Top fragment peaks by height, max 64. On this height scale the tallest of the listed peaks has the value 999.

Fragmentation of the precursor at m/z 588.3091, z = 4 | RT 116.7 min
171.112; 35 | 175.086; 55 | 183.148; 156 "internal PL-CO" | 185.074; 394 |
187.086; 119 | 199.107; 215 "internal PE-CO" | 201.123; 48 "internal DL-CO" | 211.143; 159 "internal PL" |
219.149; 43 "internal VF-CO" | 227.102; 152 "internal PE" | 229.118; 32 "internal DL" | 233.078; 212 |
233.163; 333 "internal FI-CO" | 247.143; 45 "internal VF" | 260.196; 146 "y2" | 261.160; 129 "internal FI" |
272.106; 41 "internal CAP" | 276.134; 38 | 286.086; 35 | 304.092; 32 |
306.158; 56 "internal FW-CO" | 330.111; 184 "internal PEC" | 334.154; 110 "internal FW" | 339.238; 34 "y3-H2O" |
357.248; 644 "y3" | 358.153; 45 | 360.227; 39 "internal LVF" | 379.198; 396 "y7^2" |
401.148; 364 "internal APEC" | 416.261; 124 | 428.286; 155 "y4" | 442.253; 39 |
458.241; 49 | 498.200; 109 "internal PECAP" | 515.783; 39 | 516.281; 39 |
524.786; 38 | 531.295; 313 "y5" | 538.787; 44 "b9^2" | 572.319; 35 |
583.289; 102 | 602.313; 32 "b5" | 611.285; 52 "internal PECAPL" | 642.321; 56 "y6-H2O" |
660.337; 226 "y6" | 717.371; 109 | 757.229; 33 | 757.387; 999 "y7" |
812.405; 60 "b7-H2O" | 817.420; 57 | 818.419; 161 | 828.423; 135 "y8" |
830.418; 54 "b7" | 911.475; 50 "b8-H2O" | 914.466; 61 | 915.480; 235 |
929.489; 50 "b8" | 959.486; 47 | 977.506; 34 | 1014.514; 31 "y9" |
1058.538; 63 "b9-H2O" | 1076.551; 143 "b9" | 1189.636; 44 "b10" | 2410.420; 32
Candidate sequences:
1. ESKKEDLVFIFWAPECAPLK: confident, 99%
Formula: C111H168N24O30S
Monoisotopic mass: 2349.2079 Da
Precursor mass error: -0.3 ppm
Backbone bonds with an ion: 13 of 19
Residues whose order the peaks leave open: E1-E5, D6-L7, L19-K20

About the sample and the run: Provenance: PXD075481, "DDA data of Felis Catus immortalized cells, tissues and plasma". Sample: Felis catus. Conditions of this sample: material: brain tissue; health: healthy. For digestion, trypsin was used. Instrument = Q Exactive HF; fragmentation = HCD.